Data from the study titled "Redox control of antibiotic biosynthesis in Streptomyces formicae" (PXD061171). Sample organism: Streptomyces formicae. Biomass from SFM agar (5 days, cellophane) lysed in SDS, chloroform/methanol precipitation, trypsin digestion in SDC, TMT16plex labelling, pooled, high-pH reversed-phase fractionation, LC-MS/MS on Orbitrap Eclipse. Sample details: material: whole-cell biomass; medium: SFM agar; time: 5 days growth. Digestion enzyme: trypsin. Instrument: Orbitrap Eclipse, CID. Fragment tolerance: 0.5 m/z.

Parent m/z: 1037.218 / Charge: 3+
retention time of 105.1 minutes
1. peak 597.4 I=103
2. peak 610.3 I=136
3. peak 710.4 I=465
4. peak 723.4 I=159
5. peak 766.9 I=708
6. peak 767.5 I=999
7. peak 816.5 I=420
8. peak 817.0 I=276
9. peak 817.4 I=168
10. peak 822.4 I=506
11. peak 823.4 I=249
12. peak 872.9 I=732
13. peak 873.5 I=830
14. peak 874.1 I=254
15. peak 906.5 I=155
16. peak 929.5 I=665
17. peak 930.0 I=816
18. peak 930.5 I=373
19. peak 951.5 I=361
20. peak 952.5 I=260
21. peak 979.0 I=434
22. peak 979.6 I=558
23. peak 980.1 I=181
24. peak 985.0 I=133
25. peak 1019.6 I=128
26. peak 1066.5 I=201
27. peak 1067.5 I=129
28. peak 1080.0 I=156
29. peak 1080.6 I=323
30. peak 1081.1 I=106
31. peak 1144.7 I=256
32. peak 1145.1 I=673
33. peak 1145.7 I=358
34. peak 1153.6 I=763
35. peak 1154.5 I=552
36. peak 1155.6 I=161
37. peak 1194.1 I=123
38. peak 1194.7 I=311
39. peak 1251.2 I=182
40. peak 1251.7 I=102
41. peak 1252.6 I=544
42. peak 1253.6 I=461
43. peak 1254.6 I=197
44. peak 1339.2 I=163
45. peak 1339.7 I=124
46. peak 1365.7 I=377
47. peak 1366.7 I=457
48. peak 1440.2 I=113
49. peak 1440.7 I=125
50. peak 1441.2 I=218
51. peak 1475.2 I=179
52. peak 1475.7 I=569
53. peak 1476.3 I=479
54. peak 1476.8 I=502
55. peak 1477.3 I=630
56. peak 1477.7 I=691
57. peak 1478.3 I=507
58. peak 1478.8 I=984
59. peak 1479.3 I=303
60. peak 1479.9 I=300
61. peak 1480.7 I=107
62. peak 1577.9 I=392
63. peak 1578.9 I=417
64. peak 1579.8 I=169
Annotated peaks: y5 (610.3), y6 (723.4), b7(2+) (766.9), b8(2+) (816.5), y7 or b4 (822.4), b9(2+) (872.9), b10(2+) (930.0), y8 (951.5), y8+i (952.5), b11(2+) (979.0), y9 (1066.5), y9+i (1067.5), b13(2+) (1080.6), y17(2+) or b14(2+) (1144.7), y10 (1153.6), y10+i (1154.5), b15(2+) (1194.1), b16(2+) (1251.2), y11 (1252.6), y11+i (1253.6), y20(2+) (1339.2), y12 (1365.7), b18(2+) (1366.7), b19(2+) (1440.2), y13 (1478.8), y14 (1577.9), y14+i (1578.9)
Candidate: (+304.21)-EIC(+57.02)DK(+304.21)YDVLLVSDEVIC(+57.02)AFGR
Probability correct: 0.90
Mods: a TMTpro tag on the N-terminus, carbamidomethylation on C3, a TMTpro tag on K5 and carbamidomethylation on C17; Calculated monoisotopic mass: 3108.6121 Da; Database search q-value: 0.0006; From protein: Omega-amino acid--pyruvate aminotransferase (KY5_5809c, A0A291QH32)